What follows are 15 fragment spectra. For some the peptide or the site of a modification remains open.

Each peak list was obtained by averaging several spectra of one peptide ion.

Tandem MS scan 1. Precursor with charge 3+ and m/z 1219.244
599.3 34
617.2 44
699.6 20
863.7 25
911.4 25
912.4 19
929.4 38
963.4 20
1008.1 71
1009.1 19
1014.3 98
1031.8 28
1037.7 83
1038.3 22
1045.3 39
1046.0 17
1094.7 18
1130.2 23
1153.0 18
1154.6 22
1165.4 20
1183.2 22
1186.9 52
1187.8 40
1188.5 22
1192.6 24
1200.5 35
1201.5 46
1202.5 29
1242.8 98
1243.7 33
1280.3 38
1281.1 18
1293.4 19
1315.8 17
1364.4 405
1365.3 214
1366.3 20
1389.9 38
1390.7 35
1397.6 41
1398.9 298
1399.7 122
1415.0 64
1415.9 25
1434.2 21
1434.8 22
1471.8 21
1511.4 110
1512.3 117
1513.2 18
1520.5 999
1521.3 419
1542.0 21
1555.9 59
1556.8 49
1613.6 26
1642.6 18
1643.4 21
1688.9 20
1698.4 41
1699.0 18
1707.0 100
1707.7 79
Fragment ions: 617.2 = b6; 911.4 = b9-H2O; 929.4 = b9; 1037.7 = y28 3+; 1280.3 = y22 2+; 1364.4 = y24 2+; 1471.8 = y26 2+; 1511.4 = y27-H2O 2+; 1520.5 = y27 2+; 1555.9 = y28 2+; 1707.0 = b31 2+; 1707.7 = y15-H2O
Top hit: VTDDDAPNTPAWNAVYTVVNDPDHQFTVITDPK (confidence 99%)

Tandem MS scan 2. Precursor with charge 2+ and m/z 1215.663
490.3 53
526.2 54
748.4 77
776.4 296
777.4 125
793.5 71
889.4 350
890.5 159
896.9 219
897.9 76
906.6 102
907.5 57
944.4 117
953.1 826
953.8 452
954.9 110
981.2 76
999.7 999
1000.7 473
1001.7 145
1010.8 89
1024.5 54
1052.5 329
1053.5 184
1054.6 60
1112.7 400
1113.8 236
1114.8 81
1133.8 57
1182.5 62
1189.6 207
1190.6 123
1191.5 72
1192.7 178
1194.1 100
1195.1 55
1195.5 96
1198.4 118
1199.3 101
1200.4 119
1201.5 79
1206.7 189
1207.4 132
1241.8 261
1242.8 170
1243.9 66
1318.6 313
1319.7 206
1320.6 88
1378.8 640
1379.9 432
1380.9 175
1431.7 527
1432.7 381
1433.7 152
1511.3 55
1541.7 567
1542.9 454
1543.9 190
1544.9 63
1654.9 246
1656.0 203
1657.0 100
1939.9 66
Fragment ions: 526.2 = b4; 748.4 = a6; 776.4 = b6; 777.4 = b6 iso1; 889.4 = b7; 890.5 = b7 iso1; 953.1 = y16 2+; 999.7 = y9; 1000.7 = y9 iso1; 1010.8 = y17 2+; 1024.5 = a8; 1052.5 = b8; 1053.5 = b8 iso1; 1112.7 = y10; 1113.8 = y10 iso1; 1189.6 = b9; 1190.6 = b9 iso1; 1206.7 = p-H2O 2+; 1241.8 = y11; 1242.8 = y11 iso1; 1318.6 = b10; 1319.7 = b10 iso1; 1378.8 = y12; 1379.9 = y12 iso1; 1431.7 = b11; 1432.7 = b11 iso1; 1541.7 = y13; 1654.9 = y14; 1656.0 = y14 iso1
Top hit: Q[Gln->pyro-Glu]WLDLHLYHEIPTSLLILSR (confidence 90%)

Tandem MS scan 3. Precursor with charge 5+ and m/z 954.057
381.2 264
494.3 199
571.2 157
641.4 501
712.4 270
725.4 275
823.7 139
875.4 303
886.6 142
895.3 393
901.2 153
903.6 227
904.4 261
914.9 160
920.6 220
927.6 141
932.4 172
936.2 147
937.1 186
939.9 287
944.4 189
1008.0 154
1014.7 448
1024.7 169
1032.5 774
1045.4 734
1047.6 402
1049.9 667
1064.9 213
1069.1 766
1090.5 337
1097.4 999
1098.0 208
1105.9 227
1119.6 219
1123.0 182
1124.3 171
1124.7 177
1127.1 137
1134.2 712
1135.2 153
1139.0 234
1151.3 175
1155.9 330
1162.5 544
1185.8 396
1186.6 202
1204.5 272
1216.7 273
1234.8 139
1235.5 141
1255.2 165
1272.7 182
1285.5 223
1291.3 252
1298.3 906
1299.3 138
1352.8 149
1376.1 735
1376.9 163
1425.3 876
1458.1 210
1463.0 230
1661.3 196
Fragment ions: 381.2 = y3; 494.3 = y4; 571.2 = b5; 641.4 = y5; 712.4 = y6; 875.4 = y7; 895.3 = b9; 1032.5 = b11-NH3; 1047.6 = b29 3+; 1090.5 = b30 3+; 1119.6 = y9; 1162.5 = b32 3+; 1185.8 = b22 2+; 1216.7 = b33 3+; 1255.2 = b34 3+; 1291.3 = y33 3+; 1298.3 = b35 3+; 1376.1 = b37 3+; 1425.3 = b38 3+; 1463.0 = b39 3+ or b27-NH3 2+
Top hit: VMVLQPAGVPGQYTYNSPHWGSFHSLSVVETDYDEYAFLFSK (confidence 90%)

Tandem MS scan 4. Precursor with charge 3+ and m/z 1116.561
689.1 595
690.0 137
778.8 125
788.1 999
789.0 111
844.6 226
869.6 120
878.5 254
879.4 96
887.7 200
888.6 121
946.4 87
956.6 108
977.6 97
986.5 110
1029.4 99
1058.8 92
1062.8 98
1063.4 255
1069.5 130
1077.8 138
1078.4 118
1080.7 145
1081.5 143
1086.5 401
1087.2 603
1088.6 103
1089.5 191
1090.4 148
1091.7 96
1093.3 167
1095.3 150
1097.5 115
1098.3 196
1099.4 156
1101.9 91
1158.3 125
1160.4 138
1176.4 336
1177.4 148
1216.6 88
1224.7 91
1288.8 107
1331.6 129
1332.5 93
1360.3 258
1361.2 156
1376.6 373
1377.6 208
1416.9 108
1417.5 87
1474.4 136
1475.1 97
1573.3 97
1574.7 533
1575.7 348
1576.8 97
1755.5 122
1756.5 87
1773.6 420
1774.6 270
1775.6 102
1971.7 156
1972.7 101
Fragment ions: 689.1 = y13 2+; 788.1 = y15 2+; 844.6 = y16 2+; 887.7 = b17 2+ or y17 2+; 986.5 = b19 2+; 1069.5 = y10; 1086.5 = y21 2+; 1158.3 = b11-H2O; 1160.4 = y22 2+; 1176.4 = b11; 1177.4 = b11 iso1; 1288.8 = b25 2+; 1331.6 = y25 2+; 1360.3 = y26 2+; 1376.6 = y13; 1377.6 = y13 iso1; 1416.9 = y27 2+; 1417.5 = a14; 1474.4 = y28 2+; 1574.7 = y15; 1575.7 = y15 iso1; 1773.6 = b17; 1774.6 = b17 iso1; 1971.7 = b19; 1972.7 = b19 iso1
Top hit: VDSVDLGSQQM[Oxidation]PDGQSLPTPPIILAELGNDPK (confidence 90%)

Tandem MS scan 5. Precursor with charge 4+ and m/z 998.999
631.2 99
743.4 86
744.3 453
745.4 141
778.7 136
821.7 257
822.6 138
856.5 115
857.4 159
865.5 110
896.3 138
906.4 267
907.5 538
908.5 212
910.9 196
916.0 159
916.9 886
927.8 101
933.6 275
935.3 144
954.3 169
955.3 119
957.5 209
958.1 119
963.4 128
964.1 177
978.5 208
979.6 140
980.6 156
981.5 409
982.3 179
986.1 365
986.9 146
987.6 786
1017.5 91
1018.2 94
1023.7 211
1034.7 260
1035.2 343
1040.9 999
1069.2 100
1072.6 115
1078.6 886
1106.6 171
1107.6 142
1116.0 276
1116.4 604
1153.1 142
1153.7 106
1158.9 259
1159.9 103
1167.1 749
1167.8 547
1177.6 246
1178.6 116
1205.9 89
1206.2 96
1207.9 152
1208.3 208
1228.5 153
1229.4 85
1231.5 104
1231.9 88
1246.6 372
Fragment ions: 631.2 = b5-NH3; 744.3 = b6-NH3; 745.4 = b6-NH3 iso1; 857.4 = b7-NH3; 907.5 = y8; 908.5 = y8 iso1; 978.5 = y9; 1040.9 = y28 3+; 1069.2 = y19 2+; 1078.6 = y29 3+; 1106.6 = y10; 1107.6 = y10 iso1; 1153.1 = b20 2+; 1167.1 = y21 2+; 1177.6 = y11; 1178.6 = y11 iso1; 1228.5 = b10-H2O; 1229.4 = b10-H2O iso1; 1246.6 = b10
Top hit: QEDFQLLC[Carbamidomethyl]PDGTKKPVTEFATC[Carbamidomethyl]HLAQAPNHVVVSR (confidence 99%)

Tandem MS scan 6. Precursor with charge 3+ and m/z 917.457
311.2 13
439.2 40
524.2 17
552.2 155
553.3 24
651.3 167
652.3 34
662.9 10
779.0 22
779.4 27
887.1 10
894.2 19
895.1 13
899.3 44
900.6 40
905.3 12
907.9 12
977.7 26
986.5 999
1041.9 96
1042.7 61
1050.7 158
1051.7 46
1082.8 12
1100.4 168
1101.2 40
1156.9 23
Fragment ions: 439.2 = b4; 552.2 = b5; 553.3 = b5 iso1; 651.3 = b6; 652.3 = b6 iso1; 779.4 = b7; 986.5 = y19 2+; 1041.9 = y20-NH3 2+ or y20-H2O 2+; 1050.7 = y20 2+; 1100.4 = y21 2+
Top hit: Q[Gln->pyro-Glu]AQQIVQPPSPVAVSQSKPGC[Carbamidomethyl]FDNGK (confidence 90%)

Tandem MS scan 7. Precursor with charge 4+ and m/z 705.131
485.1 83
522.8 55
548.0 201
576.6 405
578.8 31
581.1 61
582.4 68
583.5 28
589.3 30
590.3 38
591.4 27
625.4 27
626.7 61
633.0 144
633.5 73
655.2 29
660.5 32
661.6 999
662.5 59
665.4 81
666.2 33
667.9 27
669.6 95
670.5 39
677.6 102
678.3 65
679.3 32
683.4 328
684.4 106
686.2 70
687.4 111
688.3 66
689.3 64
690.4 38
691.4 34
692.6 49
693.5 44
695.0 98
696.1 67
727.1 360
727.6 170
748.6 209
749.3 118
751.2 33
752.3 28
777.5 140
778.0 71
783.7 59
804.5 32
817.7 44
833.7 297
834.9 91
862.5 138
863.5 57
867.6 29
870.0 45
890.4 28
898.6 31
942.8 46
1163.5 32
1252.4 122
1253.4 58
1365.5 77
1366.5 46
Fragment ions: 485.1 = y15 3+ or b9 2+; 548.0 = y11 2+ or b5-H2O; 576.6 = y12 2+; 633.0 = y13 2+; 661.6 = y14 2+; 665.4 = b6; 683.4 = b13 2+ or y21-H2O 3+; 727.1 = y15 2+; 748.6 = b14 2+; 777.5 = b15 2+; 833.7 = b16 2+; 862.5 = b17 2+; 867.6 = y18 2+; 898.6 = y9; 1163.5 = b11-H2O; 1252.4 = b12; 1253.4 = b12 iso1; 1365.5 = b13; 1366.5 = b13 iso1
Top hit: VVGYFVSGC[Carbamidomethyl]DPAIMGIGPVPAITGALKK (confidence 90%)

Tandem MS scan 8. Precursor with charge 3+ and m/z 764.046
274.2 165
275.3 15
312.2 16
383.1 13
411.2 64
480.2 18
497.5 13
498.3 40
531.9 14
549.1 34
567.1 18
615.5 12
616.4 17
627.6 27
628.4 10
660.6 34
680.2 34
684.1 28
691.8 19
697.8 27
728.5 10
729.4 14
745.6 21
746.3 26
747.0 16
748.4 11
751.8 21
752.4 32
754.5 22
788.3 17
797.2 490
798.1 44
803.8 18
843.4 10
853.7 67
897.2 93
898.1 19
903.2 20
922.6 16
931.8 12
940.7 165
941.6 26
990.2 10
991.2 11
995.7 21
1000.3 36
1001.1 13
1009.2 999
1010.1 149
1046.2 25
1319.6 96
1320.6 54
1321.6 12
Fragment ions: 274.2 = y2; 411.2 = b4; 498.3 = b5; 627.6 = y16 3+; 660.6 = y17 3+; 680.2 = b7-H2O; 684.1 = y11 2+; 797.2 = y13 2+; 853.7 = y14 2+; 897.2 = y15 2+; 940.7 = y16 2+; 1009.2 = b18 2+
Top hit: Q[Gln->pyro-Glu]AEVSSIPEHLTNC[Carbamidomethyl]VRPDVR (confidence 99%)

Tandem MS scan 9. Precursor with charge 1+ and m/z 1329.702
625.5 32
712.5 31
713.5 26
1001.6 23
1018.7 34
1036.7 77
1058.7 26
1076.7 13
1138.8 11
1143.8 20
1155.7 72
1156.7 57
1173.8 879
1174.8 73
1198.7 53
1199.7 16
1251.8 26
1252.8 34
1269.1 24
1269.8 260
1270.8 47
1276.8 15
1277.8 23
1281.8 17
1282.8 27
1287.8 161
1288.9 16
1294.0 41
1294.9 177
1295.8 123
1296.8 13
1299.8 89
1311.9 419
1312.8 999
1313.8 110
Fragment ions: 1036.7 = y9; 1173.8 = y10; 1174.8 = y10 iso1; 1311.9 = p-H2O; 1312.8 = p-NH3
Top hit: RHSQVSSIYPR (confidence 90%)

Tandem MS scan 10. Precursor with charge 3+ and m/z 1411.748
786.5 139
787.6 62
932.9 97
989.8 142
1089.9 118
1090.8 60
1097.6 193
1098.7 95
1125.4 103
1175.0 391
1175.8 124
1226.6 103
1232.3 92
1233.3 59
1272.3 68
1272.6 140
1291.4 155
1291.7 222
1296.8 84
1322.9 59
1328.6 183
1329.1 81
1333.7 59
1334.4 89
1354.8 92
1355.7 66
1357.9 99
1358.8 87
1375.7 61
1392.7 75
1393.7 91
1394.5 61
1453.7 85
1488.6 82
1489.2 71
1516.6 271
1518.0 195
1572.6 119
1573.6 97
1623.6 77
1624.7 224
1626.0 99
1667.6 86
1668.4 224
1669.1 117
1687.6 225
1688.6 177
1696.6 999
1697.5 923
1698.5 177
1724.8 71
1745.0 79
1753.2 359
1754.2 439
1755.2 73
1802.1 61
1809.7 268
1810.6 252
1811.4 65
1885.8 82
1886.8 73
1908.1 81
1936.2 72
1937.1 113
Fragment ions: 786.5 = y7; 787.6 = y7 iso1; 989.8 = y18 2+; 1089.9 = y20 2+; 1097.6 = y10; 1098.7 = y10 iso1; 1125.4 = y21 2+; 1175.0 = y22 2+; 1226.6 = y11; 1232.3 = y23 2+; 1272.3 = y37 3+; 1291.4 = y38 3+; 1296.8 = y24 2+; 1334.4 = b27 2+; 1354.8 = y12; 1355.7 = y12 iso1; 1453.7 = y13; 1488.6 = y28 2+; 1624.7 = y31 2+ or b17-NH3; 1687.6 = y33-H2O 2+; 1696.6 = y33 2+; 1724.8 = b34 2+; 1753.2 = y34 2+; 1809.7 = y35 2+; 1885.8 = b19; 1886.8 = b19 iso1; 1936.2 = y38 2+
Top hit: SFQGPVLIGSSQGGVNIEDVAAENPEAIVKEPVDIIEGVKK (confidence 99%)

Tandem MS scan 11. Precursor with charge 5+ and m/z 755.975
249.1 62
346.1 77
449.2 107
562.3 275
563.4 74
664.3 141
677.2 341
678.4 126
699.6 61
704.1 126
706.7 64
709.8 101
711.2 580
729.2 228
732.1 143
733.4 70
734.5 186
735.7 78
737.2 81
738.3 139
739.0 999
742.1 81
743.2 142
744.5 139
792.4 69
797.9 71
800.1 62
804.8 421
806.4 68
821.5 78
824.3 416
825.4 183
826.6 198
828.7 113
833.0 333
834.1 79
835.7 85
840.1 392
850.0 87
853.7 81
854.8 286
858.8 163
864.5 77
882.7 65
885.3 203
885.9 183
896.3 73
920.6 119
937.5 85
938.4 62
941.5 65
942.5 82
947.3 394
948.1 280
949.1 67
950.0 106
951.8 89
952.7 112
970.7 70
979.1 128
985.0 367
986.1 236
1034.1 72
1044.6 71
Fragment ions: 249.1 = b2; 346.1 = y3; 449.2 = b4; 562.3 = y5; 563.4 = y5 iso1; 677.2 = y6; 797.9 = b14 2+; 806.4 = y7-H2O; 824.3 = y7; 825.4 = y7 iso1; 885.3 = b23 3+; 937.5 = y8; 938.4 = y8 iso1; 947.3 = b24 3+; 985.0 = b25 3+; 1044.6 = y26 3+
Top hit: Q[Gln->pyro-Glu]HLSPVNTAYFQKPLLLHQGHMEWLFDSEGNR (confidence 90%)

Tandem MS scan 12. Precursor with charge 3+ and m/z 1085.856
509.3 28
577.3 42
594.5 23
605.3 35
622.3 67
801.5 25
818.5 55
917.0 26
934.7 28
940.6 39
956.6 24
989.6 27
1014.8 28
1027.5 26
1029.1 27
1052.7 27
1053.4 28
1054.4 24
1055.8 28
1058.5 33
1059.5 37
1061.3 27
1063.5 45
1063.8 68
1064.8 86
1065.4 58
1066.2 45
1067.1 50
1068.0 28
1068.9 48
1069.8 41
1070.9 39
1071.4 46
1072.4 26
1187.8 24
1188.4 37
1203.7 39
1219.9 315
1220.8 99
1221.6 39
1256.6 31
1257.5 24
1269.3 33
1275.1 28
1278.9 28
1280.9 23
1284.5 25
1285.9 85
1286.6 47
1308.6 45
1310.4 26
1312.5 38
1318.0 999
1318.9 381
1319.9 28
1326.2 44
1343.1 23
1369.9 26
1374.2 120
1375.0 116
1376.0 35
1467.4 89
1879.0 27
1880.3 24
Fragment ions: 509.3 = b4; 577.3 = y9 2+; 605.3 = b5-NH3; 622.3 = b5; 818.5 = b7; 989.6 = y17 2+; 1219.9 = y21 2+; 1269.3 = y22 2+; 1318.0 = y23 2+; 1374.2 = y24 2+; 1879.0 = y16
Top hit: YC[Carbamidomethyl]GQLPVPLSYVPVVMGELTDHM[Oxidation]TFTER (confidence 80%); YC[Carbamidomethyl]GQLPVPLSYVPVVM[Oxidation]GELTDHMTFTER (confidence 10%)

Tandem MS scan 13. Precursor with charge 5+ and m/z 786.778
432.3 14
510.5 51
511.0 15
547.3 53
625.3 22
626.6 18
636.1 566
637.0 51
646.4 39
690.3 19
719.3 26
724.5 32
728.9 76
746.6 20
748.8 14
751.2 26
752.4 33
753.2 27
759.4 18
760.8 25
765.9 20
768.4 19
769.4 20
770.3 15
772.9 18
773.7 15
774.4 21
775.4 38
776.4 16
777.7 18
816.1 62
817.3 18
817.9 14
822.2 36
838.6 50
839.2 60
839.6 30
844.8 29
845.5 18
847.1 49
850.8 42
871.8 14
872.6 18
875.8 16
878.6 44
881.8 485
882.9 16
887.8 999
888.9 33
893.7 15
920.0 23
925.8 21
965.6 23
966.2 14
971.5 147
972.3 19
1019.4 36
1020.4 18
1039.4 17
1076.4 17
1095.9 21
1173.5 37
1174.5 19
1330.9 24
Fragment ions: 510.5 = y9 2+; 547.3 = y5; 636.1 = y12 2+; 646.4 = y6; 775.4 = y7; 776.4 = y7 iso1; 838.6 = b16 2+; 887.8 = b24 3+ or b17 2+; 971.5 = b27 3+; 1019.4 = y9; 1020.4 = y9 iso1; 1173.5 = y11; 1174.5 = y11 iso1; 1330.9 = b24 2+
Top hit: VAYPHSIAQVHWGGGDVHYQLESQPPGPFEVDAEGR (confidence 90%)

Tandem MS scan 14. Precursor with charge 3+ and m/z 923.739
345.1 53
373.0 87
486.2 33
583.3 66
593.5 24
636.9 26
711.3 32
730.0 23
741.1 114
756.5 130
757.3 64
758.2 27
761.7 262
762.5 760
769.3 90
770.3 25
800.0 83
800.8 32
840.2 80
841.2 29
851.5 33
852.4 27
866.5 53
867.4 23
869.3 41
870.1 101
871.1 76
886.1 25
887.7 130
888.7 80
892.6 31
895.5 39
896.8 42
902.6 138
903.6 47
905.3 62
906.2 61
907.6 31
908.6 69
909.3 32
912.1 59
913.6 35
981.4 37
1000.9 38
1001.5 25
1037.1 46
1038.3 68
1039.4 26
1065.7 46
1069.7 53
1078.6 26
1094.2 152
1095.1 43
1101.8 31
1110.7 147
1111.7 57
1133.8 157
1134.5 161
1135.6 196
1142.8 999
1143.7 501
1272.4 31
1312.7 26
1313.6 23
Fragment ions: 373.0 = b4; 486.2 = b5; 769.3 = y6; 770.3 = y6 iso1; 800.0 = y23 3+; 840.2 = y15 2+; 908.6 = y16 2+; 981.4 = y8; 1000.9 = b21 2+; 1038.3 = y9; 1039.4 = y9 iso1; 1065.7 = y20 2+; 1094.2 = b23 2+ or y21 2+; 1133.8 = y22-H2O 2+ or y22-NH3 2+; 1142.8 = y22 2+
Top hit: Q[Gln->pyro-Glu]GGFLPGGGSLHSAM[Oxidation]TPHGPDADC[Carbamidomethyl]FEK (confidence 99%)

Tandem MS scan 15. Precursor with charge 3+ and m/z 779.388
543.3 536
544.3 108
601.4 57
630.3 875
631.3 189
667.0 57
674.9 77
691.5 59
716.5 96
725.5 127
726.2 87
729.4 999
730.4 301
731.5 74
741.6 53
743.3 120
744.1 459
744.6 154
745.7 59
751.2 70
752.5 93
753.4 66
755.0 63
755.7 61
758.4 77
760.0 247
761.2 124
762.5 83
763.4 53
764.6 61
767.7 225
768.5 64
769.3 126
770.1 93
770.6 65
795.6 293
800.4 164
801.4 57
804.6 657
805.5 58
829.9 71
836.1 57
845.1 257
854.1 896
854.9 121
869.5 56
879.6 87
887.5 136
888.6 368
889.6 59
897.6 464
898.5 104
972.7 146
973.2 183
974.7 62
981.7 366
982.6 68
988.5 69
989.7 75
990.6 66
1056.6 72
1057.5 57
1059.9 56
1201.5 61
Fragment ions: 543.3 = y5; 544.3 = y5 iso1; 601.4 = b10 2+; 630.3 = y6; 631.3 = y6 iso1; 674.9 = b11 2+; 716.5 = b12-H2O 2+; 725.5 = b12 2+; 729.4 = y7; 730.4 = y7 iso1; 760.0 = b13-H2O 2+; 769.3 = b13 2+; 795.6 = b14-H2O 2+; 800.4 = y8; 801.4 = y8 iso1; 804.6 = b14 2+; 845.1 = b15-H2O 2+; 854.1 = b15 2+; 869.5 = y9-H2O; 887.5 = y9; 888.6 = b16-H2O 2+; 897.6 = b16 2+; 972.7 = b18-H2O 2+ or y18-H2O 2+; 981.7 = y18 2+ or b18 2+; 988.5 = y10; 1201.5 = b10
Top hit: VFQPMFNHSIFTSAVSPAAER (confidence 90%)

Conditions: The sample is from Rattus norvegicus. Peptides were fragmented with CID. Low-resolution MS/MS; allow 0.5 m/z on fragment masses.